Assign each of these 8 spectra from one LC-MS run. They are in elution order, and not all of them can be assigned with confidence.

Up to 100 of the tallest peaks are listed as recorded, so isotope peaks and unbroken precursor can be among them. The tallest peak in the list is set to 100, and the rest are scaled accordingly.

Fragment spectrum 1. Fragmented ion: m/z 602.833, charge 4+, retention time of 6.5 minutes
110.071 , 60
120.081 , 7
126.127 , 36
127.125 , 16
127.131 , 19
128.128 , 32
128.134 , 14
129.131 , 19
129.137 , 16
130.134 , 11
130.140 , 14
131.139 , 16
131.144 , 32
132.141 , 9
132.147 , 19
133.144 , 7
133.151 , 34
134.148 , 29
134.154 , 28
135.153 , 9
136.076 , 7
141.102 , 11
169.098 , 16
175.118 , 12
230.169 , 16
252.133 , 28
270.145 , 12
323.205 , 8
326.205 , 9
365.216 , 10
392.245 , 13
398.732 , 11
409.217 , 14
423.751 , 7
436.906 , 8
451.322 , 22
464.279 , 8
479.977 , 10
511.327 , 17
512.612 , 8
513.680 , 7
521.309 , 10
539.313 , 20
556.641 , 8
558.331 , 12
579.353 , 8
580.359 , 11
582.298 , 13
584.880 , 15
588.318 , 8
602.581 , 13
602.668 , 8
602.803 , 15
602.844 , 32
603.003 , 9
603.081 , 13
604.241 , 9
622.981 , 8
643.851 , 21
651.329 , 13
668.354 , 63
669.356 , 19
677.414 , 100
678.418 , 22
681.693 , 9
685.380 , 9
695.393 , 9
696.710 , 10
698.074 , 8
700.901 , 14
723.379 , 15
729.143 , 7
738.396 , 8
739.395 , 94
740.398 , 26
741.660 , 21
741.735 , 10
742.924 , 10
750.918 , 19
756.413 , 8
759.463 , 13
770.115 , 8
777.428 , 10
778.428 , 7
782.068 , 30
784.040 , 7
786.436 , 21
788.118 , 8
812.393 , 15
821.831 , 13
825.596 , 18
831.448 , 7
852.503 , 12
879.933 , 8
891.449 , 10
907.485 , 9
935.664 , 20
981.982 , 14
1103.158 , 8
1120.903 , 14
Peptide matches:
1. (+304.21)-SFEAPATINSASLHPEK(+304.21) isolated at M+1 (prob. 0.99)
Protein: Serine-threonine kinase receptor-associated protein (STRAP, Q9Y3F4); Measured neutral mass: 2407.303 Da (M+1 peak)
Fragment annotation: 110.071 = Imm-H, 120.081 = Imm-F, 126.127 = reporter, 127.125 = reporter, 127.131 = reporter, 128.128 = reporter, 128.134 = reporter, 129.131 = reporter, 129.137 = reporter, 130.134 = reporter, 130.140 = reporter, 131.139 = reporter, 131.144 = reporter, 132.141 = reporter, 132.147 = reporter, 133.144 = reporter, 133.151 = reporter, 134.148 = reporter, 134.154 = reporter, 135.153 = reporter, 141.102 = int. AP-CO, 169.098 = int. AP, 252.133 = int. PAT-H2O, 270.145 = int. PAT, 392.245 = b1+, 398.732 = y4-H2O++, 409.217 = int. ASLH, 451.322 = y1+, 464.279 = y5++, 539.313 = b2+, 580.359 = y2+, 602.581 = precursor++++, 643.851 = y9++, 668.354 = b3+, 669.356 = b3+ iso1, 677.414 = y3+, 678.418 = y3+ iso1, 739.395 = b4+, 740.398 = b4+ iso1, 750.918 = y11++, 777.428 = y12-H2O++, 786.436 = y12++, 907.485 = b6+

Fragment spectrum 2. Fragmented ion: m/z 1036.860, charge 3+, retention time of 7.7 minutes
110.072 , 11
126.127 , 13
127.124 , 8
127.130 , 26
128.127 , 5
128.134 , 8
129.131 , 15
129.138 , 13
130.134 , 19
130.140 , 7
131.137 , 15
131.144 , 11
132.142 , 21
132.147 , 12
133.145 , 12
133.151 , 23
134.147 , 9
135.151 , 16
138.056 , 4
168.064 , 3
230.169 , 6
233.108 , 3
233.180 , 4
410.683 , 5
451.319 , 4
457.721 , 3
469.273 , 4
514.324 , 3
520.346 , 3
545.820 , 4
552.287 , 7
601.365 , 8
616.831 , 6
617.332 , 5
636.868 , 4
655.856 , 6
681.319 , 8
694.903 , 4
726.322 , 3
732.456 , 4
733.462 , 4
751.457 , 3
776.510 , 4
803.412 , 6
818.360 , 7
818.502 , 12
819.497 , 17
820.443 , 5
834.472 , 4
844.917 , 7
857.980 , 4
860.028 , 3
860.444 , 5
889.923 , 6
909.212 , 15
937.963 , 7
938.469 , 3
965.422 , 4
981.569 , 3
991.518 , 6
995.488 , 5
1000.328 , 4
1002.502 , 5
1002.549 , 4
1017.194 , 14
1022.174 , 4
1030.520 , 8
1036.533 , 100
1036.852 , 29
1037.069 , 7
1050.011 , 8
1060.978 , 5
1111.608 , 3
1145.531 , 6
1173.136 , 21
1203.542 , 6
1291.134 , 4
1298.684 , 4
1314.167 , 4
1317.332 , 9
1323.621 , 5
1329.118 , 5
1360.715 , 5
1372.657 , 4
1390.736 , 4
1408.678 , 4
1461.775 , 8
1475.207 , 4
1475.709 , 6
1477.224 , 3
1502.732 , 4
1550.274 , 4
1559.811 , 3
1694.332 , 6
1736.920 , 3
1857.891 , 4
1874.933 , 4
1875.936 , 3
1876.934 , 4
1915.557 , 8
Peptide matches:
1. (+304.21)-LTALDYHNPAGFNC(+57.02)K(+304.21)DETEFR isolated at M+2 (prob. 0.60)
2. anything else (prob. 0.40)
Measured neutral mass: 3107.558 Da (M+2 peak)
Fragment annotation: 110.072 = Imm-H, 126.127 = reporter, 127.124 = reporter, 127.130 = reporter, 128.127 = reporter, 128.134 = reporter, 129.131 = reporter, 129.138 = reporter, 130.134 = reporter, 130.140 = reporter, 131.137 = reporter, 131.144 = reporter, 132.142 = reporter, 132.147 = reporter, 133.145 = reporter, 133.151 = reporter, 134.147 = reporter, 135.151 = reporter, 552.287 = y4+, 616.831 = b8++, 617.332 = b8++ iso1, 681.319 = y5+, 818.502 = b5+, 844.917 = y11-H2O++, 937.963 = y13++, 938.469 = y13++ iso1, 981.569 = b6+, 1030.520 = precursor-NH3+++, 1502.732 = y9+, 1857.891 = y13-NH3+, 1874.933 = y13+, 1875.936 = y13+ iso1, 1876.934 = y13+ iso2

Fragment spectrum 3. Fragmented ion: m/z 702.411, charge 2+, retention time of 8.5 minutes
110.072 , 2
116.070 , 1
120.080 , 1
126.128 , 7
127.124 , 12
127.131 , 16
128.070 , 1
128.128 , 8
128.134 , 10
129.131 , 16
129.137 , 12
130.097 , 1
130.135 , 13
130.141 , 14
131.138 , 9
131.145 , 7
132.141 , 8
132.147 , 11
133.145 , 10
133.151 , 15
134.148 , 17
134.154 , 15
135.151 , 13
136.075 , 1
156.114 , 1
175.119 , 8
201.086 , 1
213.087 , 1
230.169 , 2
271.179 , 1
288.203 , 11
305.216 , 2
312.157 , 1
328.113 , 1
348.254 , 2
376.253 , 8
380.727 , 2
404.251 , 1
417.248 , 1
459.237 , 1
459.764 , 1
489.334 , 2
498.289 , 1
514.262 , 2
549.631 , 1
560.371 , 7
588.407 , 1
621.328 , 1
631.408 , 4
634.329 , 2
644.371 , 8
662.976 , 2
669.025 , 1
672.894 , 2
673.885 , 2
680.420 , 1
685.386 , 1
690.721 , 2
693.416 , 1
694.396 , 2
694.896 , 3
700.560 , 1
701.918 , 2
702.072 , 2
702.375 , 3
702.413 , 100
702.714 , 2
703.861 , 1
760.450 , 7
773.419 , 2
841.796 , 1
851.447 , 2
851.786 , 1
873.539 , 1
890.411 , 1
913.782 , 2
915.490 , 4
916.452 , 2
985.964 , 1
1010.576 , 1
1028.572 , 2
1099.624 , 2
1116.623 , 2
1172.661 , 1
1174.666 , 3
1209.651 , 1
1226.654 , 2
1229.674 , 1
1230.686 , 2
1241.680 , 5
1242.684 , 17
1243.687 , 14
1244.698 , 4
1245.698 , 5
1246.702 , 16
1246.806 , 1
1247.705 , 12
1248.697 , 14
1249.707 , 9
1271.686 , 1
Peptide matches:
1. (+304.21)-ALAAELNQ(+0.98)LR (prob. 0.98)
Protein: Glial fibrillary acidic protein (GFAP, P14136); Measured neutral mass: 1402.807 Da
Fragment annotation: 126.128 = reporter, 127.124 = reporter, 127.131 = reporter, 128.128 = reporter, 128.134 = reporter, 129.131 = reporter, 129.137 = reporter, 130.135 = reporter, 130.141 = reporter, 131.138 = reporter, 131.145 = reporter, 132.141 = reporter, 132.147 = reporter, 133.145 = reporter, 133.151 = reporter, 134.148 = reporter, 134.154 = reporter, 135.151 = reporter, 175.119 = y1+, 271.179 = y2-NH3+, 288.203 = y2+, 305.216 = cleaved tag, 348.254 = a1+, 376.253 = b1+, 417.248 = y3+, 489.334 = b2+, 514.262 = y4-NH3+, 560.371 = b3+, 631.408 = b4+, 644.371 = y5+, 693.416 = precursor-H2O++, 702.413 = precursor++, 760.450 = b5+, 773.419 = y6+, 873.539 = b6+, 915.490 = y8+, 1010.576 = y9-H2O+, 1028.572 = y9+, 1116.623 = b8+

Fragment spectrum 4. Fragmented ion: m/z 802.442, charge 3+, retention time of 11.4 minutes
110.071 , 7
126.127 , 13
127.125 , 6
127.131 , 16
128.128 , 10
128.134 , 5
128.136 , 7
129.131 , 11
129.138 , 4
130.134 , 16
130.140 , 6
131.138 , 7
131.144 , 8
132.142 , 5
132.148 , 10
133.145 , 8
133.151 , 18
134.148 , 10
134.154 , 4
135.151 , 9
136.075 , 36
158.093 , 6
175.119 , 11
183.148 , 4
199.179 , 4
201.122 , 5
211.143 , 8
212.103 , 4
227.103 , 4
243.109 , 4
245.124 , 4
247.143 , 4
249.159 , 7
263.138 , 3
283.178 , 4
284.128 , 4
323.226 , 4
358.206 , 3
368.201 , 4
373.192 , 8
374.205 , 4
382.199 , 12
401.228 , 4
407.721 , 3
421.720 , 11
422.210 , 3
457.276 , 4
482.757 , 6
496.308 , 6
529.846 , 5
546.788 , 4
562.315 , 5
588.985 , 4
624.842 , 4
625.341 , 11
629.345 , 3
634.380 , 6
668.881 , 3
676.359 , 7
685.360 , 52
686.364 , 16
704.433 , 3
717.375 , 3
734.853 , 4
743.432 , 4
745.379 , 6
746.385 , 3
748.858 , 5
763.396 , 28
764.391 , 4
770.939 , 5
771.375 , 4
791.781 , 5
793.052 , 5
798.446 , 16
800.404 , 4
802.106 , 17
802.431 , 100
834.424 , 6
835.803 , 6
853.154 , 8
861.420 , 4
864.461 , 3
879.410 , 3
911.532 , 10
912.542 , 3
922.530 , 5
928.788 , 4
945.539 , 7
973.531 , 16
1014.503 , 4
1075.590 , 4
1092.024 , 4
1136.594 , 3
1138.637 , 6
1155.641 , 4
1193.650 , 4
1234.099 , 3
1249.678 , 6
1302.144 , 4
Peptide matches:
1. (+304.21)-EQNSPIYISRIIPGGVAER isolated at M+2 (prob. 0.55)
2. (+304.21)-EQNSPIYISRIIPGGIADR isolated at M+2 (prob. 0.35)
More than one sequence is compatible with the scan.
Measured neutral mass: 2404.304 Da (M+2 peak)
Fragment annotation for the leading candidate: 126.127 = reporter, 127.125 = reporter, 127.131 = reporter, 128.128 = reporter, 128.134 = reporter, 128.136 = reporter, 129.131 = reporter, 129.138 = reporter, 130.134 = reporter, 130.140 = reporter, 131.138 = reporter, 131.144 = reporter, 132.142 = reporter, 132.148 = reporter, 133.145 = reporter, 133.151 = reporter, 134.148 = reporter, 134.154 = reporter, 135.151 = reporter, 136.075 = Imm-Y, 158.093 = y1-NH3+, 175.119 = y1+, 212.103 = int. PGG, 374.205 = int. PIY, 562.315 = b2+, 634.380 = y12++, 676.359 = b3+, 685.360 = y7+, 686.364 = y7+ iso1, 745.379 = b4-H2O+, 746.385 = b4-H2O+ iso1, 763.396 = b4+, 798.446 = y8+, 911.532 = y9+, 912.542 = y9+ iso1, 945.539 = a6+, 973.531 = b6+, 1136.594 = b7+, 1249.678 = b8+

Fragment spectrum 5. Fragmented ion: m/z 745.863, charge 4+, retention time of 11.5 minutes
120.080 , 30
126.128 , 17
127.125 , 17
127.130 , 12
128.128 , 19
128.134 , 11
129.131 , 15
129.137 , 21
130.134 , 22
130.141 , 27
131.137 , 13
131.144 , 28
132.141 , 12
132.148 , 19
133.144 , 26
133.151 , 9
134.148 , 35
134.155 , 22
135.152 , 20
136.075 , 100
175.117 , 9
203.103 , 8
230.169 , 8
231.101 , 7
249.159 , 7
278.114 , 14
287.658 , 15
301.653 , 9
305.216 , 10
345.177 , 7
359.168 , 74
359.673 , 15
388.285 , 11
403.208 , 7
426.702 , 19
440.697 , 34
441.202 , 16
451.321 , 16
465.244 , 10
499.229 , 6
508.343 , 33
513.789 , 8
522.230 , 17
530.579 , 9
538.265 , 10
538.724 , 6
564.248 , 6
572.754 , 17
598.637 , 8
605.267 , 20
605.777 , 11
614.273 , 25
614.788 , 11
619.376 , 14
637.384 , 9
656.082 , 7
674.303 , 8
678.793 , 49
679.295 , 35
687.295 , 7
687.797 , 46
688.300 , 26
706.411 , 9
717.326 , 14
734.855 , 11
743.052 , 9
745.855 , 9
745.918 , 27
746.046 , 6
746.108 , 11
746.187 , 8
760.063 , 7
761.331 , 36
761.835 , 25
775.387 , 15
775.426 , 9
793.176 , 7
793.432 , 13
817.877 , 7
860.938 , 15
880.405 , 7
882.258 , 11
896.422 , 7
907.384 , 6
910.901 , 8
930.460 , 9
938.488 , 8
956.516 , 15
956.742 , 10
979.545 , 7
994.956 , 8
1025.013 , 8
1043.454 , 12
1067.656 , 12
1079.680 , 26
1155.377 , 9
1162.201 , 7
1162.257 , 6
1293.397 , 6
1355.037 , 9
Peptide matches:
1. (+304.21)-C(+57.02)HDYYTTEFLYNLYSS(-18.01)EGK(+304.21) (prob. 0.65)
2. (+304.21)-C(+57.02)HDYYTTEFLYNLYS(-18.01)SEGK(+304.21) (prob. 0.15)
3. (+304.21)-C(+57.02)HDYYTTEFLYNLYSSE(-18.01)GK(+304.21) (prob. 0.10)
Too few site-determining ions to place the modification firmly.
Protein: ATP-dependent 6-phosphofructokinase, liver type (PFKL, P17858); Measured neutral mass: 2979.423 Da
Fragment annotation for the leading candidate: 120.080 = Imm-F, 126.128 = reporter, 127.125 = reporter, 127.130 = reporter, 128.128 = reporter, 128.134 = reporter, 129.131 = reporter, 129.137 = reporter, 130.134 = reporter, 130.141 = reporter, 131.137 = reporter, 131.144 = reporter, 132.141 = reporter, 132.148 = reporter, 133.144 = reporter, 133.151 = reporter, 134.148 = reporter, 134.155 = reporter, 135.152 = reporter, 136.075 = Imm-Y, 203.103 = int. TT, 278.114 = int. YN, 301.653 = b2++, 359.168 = b3++, 359.673 = b3++ iso1, 440.697 = b4++, 441.202 = b4++ iso1, 451.321 = y1+, 465.244 = b1+, 508.343 = y2+, 522.230 = b5++, 538.265 = int. FLYN, 572.754 = b6++, 614.273 = b7-H2O++, 619.376 = y3-H2O+, 637.384 = y3+, 678.793 = b8-H2O++, 679.295 = b8-H2O++ iso1, 687.797 = b8++, 688.300 = b8++ iso1, 706.411 = y4+, 717.326 = b3+, 761.331 = b9++, 761.835 = b9++ iso1, 775.426 = y5-H2O+, 793.432 = y5+, 817.877 = b10++, 880.405 = b4+, 938.488 = y6-H2O+, 956.516 = y6+, 1043.454 = b5+

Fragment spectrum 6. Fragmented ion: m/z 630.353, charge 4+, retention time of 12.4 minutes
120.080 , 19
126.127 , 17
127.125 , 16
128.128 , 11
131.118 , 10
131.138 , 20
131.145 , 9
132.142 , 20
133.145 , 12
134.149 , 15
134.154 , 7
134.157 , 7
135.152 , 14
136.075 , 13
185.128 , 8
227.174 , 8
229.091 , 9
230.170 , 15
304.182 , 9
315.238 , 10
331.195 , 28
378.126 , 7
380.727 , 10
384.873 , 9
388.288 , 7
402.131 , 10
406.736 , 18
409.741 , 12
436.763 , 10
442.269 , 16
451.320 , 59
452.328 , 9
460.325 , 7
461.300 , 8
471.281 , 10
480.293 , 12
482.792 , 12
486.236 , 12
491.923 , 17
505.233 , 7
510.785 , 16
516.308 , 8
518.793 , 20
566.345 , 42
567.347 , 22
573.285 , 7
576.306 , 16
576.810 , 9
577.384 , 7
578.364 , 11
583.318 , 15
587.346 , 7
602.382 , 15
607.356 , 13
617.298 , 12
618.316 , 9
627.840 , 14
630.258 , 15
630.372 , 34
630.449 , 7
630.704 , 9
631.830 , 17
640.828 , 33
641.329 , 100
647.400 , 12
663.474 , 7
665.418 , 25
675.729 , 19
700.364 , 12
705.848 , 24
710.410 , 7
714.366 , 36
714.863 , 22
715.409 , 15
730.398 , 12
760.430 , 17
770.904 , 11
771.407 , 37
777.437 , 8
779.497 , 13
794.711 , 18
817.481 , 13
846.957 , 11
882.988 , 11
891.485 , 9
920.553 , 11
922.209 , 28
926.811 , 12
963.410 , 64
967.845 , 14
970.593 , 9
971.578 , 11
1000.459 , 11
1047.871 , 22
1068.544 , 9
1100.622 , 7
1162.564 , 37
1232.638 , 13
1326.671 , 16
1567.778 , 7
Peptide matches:
1. (+304.21)-HPAGQQLDEFLQLAVDK(+304.21) isolated at M+1 (prob. 0.99)
Protein: MMS19 nucleotide excision repair protein homolog (MMS19, Q96T76); Measured neutral mass: 2517.383 Da (M+1 peak)
Fragment annotation: 120.080 = Imm-F, 126.127 = reporter, 127.125 = reporter, 128.128 = reporter, 131.138 = reporter, 131.145 = reporter, 132.142 = reporter, 133.145 = reporter, 134.149 = reporter, 134.154 = reporter, 134.157 = reporter, 135.152 = reporter, 442.269 = b1+, 451.320 = y1+, 452.328 = y1+ iso1, 480.293 = y6-H2O++, 518.793 = b7++, 566.345 = y2+, 567.347 = y2+ iso1, 576.306 = b8++, 576.810 = b8++ iso1, 640.828 = b9++, 641.329 = b9++ iso1, 647.400 = y3-H2O+, 665.418 = y3+, 705.848 = b10-NH3++, 714.366 = b10++, 714.863 = b10++ iso1, 770.904 = b11++, 771.407 = b11++ iso1, 777.437 = b5-H2O+, 891.485 = b13++

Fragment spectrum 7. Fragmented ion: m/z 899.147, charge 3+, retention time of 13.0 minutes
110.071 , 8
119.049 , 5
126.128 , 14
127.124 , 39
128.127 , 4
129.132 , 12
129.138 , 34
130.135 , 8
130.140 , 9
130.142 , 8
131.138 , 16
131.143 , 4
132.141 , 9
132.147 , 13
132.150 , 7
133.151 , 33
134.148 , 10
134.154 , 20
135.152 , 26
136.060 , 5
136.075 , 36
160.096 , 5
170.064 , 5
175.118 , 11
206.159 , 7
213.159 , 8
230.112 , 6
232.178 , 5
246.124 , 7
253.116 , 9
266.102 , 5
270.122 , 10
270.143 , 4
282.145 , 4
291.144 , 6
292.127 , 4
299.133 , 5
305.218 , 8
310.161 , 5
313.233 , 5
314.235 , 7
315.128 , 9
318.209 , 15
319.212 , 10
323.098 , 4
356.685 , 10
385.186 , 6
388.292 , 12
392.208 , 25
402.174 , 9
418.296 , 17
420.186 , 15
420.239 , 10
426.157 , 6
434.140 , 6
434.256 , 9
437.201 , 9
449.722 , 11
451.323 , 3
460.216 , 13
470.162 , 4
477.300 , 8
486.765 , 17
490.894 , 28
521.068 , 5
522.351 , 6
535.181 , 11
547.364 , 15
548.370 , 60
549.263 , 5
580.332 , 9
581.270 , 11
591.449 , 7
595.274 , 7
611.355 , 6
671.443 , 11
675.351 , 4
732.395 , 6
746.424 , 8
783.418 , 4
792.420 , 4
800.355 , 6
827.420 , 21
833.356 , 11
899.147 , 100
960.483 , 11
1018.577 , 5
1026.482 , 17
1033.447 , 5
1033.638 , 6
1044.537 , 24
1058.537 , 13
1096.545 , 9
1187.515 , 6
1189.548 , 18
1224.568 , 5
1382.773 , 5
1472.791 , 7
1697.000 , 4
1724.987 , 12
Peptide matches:
1. (+304.21)-FEMADQYQYQVVLVEPK(+304.21) (prob. 0.70)
2. anything else (prob. 0.30)
Measured neutral mass: 2694.419 Da
Fragment annotation: 126.128 = reporter, 127.124 = reporter, 128.127 = reporter, 129.132 = reporter, 129.138 = reporter, 130.135 = reporter, 130.140 = reporter, 130.142 = reporter, 131.138 = reporter, 131.143 = reporter, 132.141 = reporter, 132.147 = reporter, 132.150 = reporter, 133.151 = reporter, 134.148 = reporter, 134.154 = reporter, 135.152 = reporter, 136.075 = Imm-Y, 451.323 = y1+, 548.370 = y2+, 899.147 = precursor+++, 1026.482 = b6+, 1189.548 = b7+

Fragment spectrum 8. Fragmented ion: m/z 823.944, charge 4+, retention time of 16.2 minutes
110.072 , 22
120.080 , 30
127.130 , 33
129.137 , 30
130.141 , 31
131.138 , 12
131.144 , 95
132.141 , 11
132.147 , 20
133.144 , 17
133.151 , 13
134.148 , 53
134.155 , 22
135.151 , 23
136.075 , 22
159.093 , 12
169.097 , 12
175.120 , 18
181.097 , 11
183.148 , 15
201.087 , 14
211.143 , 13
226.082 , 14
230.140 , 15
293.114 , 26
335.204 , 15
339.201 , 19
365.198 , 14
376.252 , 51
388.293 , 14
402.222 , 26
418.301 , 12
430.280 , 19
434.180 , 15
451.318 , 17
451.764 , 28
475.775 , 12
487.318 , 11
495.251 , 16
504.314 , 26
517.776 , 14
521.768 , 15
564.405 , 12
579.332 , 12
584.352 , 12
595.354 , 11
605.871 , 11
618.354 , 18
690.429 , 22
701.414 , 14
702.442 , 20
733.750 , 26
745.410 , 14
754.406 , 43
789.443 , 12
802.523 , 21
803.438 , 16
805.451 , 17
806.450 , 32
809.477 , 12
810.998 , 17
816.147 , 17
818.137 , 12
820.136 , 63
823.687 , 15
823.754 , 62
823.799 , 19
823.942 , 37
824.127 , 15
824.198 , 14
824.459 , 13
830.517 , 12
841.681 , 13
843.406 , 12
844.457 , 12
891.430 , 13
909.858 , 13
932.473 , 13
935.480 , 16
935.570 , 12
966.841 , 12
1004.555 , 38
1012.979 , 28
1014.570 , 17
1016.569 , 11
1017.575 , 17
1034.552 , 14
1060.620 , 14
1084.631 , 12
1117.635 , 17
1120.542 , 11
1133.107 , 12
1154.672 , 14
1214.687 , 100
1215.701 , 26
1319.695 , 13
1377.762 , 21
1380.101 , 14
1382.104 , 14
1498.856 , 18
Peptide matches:
1. (+304.21)-AQNQGEGAYEAELIVSIPLQADFIGVVR isolated at M+1 (prob. 0.99)
Protein: Integrin alpha-V (ITGAV, P06756); Measured neutral mass: 3291.747 Da (M+1 peak)
Fragment annotation: 120.080 = Imm-F, 127.130 = reporter, 129.137 = reporter, 130.141 = reporter, 131.138 = reporter, 131.144 = reporter, 132.141 = reporter, 132.147 = reporter, 133.144 = reporter, 133.151 = reporter, 134.148 = reporter, 134.155 = reporter, 135.151 = reporter, 136.075 = Imm-Y, 175.120 = y1+, 339.201 = int. PLQ, 376.252 = b1+, 430.280 = y4+, 504.314 = b2+, 618.354 = b3+, 690.429 = y6+, 803.438 = b5+, 805.451 = y7+, 806.450 = y7+ iso1, 932.473 = b6+, 1004.555 = y9+, 1117.635 = y10+, 1214.687 = y11+, 1215.701 = y11+ iso1

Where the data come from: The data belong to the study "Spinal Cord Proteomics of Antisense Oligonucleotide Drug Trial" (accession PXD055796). Sampled organism(s): Homo sapiens. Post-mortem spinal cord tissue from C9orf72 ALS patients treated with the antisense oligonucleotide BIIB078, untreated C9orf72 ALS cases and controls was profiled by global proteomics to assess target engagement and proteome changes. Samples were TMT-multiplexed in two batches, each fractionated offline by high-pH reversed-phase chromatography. Sample details: run type: fraction series; material: spinal cord tissue; extract: high-pH reversed-phase peptide fraction; fraction: 87. Enzymatic digestion was performed using trypsin. Tandem mass spectra were obtained on Orbitrap Astral by means of HCD fragmentation.